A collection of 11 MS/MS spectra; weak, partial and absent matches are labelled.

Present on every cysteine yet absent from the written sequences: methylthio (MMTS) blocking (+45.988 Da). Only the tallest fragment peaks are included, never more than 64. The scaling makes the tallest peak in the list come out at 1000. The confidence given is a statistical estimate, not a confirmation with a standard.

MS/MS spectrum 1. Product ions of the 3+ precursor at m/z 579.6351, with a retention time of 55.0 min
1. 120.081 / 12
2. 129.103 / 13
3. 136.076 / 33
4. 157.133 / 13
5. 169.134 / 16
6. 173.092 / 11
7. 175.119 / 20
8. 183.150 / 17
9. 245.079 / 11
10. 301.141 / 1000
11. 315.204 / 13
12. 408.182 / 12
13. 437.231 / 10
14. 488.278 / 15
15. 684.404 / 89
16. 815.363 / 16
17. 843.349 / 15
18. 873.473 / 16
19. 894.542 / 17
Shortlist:
- YGAHNYHPLPVALER (probable)
Molecular formula: C80H117N23O21
Calculated monoisotopic mass: 1735.8794 Da
Precursor error: +2.3 ppm
Intensity explained: 15%
Bonds covered: 4 of 14
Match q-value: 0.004
Neutral mass: 1735.883 Da
Annotation: Imm-Y 136.076, y1 175.119, y4 488.278, y6 684.404, a7 815.363, b7 843.349, y8 894.542

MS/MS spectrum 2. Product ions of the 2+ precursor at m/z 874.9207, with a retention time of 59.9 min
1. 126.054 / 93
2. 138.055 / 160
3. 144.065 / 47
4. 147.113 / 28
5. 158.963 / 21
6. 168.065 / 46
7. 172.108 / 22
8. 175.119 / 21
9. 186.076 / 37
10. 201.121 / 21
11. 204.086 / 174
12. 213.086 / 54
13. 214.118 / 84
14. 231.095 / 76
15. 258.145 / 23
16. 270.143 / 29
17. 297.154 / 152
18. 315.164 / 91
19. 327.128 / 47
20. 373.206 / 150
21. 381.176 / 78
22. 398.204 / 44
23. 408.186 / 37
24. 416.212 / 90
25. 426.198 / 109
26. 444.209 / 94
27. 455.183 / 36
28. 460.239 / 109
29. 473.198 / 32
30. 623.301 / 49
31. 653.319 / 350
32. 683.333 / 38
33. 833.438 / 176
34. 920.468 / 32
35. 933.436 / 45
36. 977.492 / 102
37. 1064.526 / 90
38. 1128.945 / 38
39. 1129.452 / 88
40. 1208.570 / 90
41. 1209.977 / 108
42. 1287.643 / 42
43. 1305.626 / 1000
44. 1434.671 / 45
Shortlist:
- SLNEELGDEDSEKKR (outside chance)
Neutral mass: 1747.827 Da
Annotation: y1 175.119, b2 201.121, EK internal 258.145, b3-H2O 297.154, b3 315.164, a4 416.212, b4-H2O 426.198, b4 444.209, y11 2+ 653.319, y11 1305.626, y12 1434.671

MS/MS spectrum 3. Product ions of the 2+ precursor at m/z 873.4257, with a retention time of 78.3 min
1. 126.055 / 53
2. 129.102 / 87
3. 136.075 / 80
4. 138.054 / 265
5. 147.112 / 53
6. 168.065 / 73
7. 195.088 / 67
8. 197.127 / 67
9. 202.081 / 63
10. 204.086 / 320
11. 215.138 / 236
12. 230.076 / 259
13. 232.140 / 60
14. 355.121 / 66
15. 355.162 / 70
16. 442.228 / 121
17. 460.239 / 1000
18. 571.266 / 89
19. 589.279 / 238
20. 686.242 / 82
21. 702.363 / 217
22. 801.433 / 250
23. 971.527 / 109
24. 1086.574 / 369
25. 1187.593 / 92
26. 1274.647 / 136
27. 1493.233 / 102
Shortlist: no confident match
Neutral mass: 1744.837 Da

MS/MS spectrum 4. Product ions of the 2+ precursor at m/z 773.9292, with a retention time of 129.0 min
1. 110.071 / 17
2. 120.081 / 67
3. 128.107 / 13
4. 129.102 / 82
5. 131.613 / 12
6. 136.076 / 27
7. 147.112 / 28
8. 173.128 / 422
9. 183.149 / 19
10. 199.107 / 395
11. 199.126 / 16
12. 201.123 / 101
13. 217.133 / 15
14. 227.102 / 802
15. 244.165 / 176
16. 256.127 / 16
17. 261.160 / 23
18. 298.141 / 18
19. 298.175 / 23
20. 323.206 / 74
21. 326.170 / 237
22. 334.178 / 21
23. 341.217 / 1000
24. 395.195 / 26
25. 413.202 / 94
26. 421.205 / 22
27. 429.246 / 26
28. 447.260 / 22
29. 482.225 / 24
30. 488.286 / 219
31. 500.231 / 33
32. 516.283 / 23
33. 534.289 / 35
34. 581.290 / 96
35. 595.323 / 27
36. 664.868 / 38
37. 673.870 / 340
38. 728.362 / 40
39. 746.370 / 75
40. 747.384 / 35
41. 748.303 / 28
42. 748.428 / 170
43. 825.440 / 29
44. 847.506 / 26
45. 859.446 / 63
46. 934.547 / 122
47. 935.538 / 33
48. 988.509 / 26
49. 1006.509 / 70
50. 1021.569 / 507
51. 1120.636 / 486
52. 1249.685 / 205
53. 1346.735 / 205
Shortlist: no confident match
Neutral mass: 1545.844 Da

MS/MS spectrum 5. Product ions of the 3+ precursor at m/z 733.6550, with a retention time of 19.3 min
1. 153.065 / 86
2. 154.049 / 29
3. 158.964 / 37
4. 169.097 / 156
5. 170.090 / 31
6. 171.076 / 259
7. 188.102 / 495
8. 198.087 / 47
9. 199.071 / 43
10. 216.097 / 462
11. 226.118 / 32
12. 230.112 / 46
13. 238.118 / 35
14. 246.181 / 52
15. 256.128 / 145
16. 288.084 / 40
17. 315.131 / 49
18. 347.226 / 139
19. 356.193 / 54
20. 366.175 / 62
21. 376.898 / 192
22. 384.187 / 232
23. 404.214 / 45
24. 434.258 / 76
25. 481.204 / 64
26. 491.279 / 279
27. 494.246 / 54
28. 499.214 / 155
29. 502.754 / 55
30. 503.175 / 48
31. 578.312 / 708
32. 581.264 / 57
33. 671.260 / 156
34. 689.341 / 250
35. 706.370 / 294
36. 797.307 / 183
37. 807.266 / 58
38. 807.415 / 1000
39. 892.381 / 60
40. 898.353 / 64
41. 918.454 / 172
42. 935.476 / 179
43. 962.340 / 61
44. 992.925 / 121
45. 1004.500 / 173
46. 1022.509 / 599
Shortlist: no peptide assigned
Neutral mass: 2197.943 Da

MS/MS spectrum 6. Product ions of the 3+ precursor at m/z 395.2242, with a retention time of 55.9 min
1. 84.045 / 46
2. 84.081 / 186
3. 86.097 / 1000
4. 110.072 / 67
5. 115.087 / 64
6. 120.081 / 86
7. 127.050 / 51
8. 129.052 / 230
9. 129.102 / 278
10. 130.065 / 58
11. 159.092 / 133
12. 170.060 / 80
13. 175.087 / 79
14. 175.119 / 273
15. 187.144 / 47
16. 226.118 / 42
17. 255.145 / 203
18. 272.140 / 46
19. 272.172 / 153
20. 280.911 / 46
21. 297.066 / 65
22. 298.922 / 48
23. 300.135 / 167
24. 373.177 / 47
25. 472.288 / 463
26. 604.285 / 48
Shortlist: no confident match
Neutral mass: 1182.651 Da

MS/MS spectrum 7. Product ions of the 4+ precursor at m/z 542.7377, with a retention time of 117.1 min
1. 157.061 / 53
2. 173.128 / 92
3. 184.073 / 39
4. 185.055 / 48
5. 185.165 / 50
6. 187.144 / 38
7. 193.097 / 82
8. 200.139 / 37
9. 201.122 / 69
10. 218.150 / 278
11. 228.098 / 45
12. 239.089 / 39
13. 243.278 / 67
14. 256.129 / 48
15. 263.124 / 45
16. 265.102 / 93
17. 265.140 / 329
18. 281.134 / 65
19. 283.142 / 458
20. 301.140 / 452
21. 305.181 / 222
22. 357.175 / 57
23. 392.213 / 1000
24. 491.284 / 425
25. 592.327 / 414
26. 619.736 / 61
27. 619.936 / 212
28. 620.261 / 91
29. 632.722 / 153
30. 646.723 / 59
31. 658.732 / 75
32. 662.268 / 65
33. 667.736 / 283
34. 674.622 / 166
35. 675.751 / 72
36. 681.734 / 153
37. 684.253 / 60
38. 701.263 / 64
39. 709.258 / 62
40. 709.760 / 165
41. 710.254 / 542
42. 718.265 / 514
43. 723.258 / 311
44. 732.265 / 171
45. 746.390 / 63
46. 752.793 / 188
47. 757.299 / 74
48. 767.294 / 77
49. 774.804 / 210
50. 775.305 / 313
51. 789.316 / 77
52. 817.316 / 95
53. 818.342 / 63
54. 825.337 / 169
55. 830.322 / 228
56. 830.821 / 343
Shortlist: none found
Neutral mass: 2166.922 Da

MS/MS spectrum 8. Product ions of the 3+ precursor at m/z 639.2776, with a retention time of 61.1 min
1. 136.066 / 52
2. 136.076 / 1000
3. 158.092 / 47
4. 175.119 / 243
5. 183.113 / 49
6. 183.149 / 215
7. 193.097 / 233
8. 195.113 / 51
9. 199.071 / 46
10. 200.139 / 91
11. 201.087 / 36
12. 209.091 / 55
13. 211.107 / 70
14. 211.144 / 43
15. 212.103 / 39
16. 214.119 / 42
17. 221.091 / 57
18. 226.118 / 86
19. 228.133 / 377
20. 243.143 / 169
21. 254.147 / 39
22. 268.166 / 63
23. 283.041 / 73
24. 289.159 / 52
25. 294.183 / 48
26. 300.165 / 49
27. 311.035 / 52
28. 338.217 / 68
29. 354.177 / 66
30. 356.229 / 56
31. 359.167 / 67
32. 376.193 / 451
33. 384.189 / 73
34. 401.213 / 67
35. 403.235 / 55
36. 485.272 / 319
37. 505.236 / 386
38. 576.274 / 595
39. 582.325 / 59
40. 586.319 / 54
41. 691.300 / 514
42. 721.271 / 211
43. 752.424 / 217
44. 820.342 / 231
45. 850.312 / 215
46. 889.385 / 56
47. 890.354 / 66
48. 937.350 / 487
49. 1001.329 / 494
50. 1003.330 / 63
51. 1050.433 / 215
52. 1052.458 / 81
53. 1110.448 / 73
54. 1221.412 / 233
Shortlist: unassigned
Neutral mass: 1914.811 Da

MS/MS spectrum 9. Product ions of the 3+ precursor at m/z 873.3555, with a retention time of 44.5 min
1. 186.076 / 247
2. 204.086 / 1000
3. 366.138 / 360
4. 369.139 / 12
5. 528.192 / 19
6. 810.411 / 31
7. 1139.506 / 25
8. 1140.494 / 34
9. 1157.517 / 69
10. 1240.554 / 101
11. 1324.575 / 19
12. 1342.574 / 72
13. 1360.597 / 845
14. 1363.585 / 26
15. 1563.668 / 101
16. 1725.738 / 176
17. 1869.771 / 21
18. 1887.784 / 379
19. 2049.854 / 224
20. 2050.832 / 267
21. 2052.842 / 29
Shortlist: none found
Neutral mass: 2617.045 Da

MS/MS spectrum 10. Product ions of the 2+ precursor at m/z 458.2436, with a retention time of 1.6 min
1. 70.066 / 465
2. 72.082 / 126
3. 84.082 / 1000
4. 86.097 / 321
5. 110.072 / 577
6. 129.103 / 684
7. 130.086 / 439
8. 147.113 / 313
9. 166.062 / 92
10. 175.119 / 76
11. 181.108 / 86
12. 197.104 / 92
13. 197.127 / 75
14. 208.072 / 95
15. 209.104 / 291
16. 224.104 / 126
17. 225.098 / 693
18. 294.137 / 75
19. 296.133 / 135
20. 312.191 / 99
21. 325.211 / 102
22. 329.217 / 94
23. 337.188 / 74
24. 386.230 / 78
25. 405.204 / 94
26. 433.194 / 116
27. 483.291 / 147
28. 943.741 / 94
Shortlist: no reliable match
Neutral mass: 914.473 Da

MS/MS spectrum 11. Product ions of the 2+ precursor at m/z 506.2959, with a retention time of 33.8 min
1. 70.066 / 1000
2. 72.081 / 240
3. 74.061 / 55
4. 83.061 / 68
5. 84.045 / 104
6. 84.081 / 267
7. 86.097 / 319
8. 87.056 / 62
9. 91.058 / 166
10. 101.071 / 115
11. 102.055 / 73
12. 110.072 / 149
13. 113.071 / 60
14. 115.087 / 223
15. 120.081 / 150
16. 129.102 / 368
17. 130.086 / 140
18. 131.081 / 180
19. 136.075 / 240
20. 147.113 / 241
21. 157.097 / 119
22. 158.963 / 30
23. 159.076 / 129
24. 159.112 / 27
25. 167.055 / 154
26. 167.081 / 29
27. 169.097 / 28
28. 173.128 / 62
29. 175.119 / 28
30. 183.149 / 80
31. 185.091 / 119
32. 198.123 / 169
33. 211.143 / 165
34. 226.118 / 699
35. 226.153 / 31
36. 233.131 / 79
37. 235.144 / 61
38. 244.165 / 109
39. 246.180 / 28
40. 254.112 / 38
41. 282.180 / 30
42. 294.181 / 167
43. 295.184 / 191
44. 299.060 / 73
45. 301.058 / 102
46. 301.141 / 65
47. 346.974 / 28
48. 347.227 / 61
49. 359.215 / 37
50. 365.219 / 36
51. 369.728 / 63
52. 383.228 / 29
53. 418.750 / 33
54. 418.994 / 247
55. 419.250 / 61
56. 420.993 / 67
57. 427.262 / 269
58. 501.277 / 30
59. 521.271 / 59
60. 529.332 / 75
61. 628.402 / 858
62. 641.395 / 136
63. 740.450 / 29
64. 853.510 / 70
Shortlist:
- ASPQPALTVK (favoured)
Neutral mass: 1010.577 Da
Annotation: Imm-P 70.066, Imm-V 72.081, Imm-T 74.061, Imm-Q-NH3 84.045, Imm-K-NH3 84.081, Imm-L/I 86.097, Imm-Q 101.071, y1-H2O 129.102, y1-NH3 130.086, a2 131.081, y1 147.113, b2 159.076, y2 246.180, PAL internal 282.180, y3 347.227, y7-H2O 2+ 369.728, PALT internal 383.228, y8-NH3 2+ 418.750, y8 2+ 427.262, y6 628.402, y8 853.510

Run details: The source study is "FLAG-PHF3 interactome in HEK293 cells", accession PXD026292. Sample source (organism): Homo sapiens. Experimental condition: strain: HEK293T; material: cells (anti-FLAG immunoprecipitate); time: 48 h after transfection; extract: glycine eluate, trypsin digest. Proteins were digested with trypsin. Fragment spectra were generated by HCD and measured on Q Exactive.